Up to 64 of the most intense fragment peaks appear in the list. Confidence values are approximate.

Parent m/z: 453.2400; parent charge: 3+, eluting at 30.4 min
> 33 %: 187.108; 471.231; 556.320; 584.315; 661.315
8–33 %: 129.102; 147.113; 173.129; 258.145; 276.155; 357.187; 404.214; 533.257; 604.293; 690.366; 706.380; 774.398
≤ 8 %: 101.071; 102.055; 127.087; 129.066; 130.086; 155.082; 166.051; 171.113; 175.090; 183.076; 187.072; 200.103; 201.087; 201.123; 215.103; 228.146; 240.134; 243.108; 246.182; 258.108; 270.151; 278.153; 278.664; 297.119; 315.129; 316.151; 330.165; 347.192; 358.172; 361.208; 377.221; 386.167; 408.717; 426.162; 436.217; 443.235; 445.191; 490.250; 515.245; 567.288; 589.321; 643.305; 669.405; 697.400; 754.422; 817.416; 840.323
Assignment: RAENIIGAEGAEK (prob. 0.50); alternatively RAENILGAEGAEK (prob. 0.50)
The I/L forms fit the peaks equally well.
Observed mass: 1356.698 Da
Explained peaks (first sequence): {"y1": 147.113, "y2": 276.155, "y3": 347.192, "y4": 404.214, "y5": 533.257, "y6": 604.293, "y7": 661.315, "y8": 774.398, "b2": 228.146, "b3": 357.187, "b4": 471.231, "b5": 584.315, "b6": 697.400, "b7": 754.422, "y1-H2O": 129.102, "y1-NH3": 130.086, "y2-H2O": 258.145, "y3-NH3": 330.165, "y5-H2O": 515.245, "y7-H2O": 643.305, "b5-NH3": 567.288, "a4": 443.235, "a5": 556.320, "a6": 669.405, "internal-GA-CO": 101.071, "internal-GA": 129.066, "internal-IG": 171.113, "internal-AE-H2O": 183.076, "internal-EG": 187.072, "internal-AE": 201.087, "internal-GAE": 258.108, "internal-AEN-H2O": 297.119, "internal-AEN": 315.129, "immonium E": 102.055}

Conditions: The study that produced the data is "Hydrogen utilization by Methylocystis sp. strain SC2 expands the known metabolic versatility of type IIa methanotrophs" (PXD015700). This one is from Methylocystis hydrogenophila. Experimental condition: strain: SC2; material: cells. Protease for the digest: trypsin. Instrument = Q Exactive.